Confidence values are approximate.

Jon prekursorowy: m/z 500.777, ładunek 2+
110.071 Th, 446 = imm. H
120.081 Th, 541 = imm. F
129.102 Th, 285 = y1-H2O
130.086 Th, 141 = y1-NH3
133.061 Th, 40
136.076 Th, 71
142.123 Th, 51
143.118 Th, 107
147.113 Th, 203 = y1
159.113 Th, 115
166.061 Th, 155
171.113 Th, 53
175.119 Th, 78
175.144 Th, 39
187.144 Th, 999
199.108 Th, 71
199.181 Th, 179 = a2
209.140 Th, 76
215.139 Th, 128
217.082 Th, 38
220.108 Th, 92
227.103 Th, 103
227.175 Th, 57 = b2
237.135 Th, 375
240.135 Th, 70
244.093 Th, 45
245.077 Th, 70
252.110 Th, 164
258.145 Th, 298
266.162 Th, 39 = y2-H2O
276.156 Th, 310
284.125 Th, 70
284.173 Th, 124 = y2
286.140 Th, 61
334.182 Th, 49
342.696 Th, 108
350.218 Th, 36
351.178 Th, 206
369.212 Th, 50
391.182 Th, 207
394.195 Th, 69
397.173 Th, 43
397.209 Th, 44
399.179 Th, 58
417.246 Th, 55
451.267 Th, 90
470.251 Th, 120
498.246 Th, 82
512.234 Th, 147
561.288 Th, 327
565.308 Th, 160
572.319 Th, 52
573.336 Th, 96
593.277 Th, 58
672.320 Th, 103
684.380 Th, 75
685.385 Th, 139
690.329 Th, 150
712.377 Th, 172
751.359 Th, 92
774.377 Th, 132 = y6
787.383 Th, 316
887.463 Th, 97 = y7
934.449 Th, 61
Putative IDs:
* ILEDFVHK | fairly high, 90%
PTMs: none
Calculated monoisotopic mass: 999.5389 Da
Backbone bonds with an ion: 4 of 7

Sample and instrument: Protein digestion was performed with trypsin. Note that the data were acquired on Orbitrap Exploris 480 with HCD fragmentation.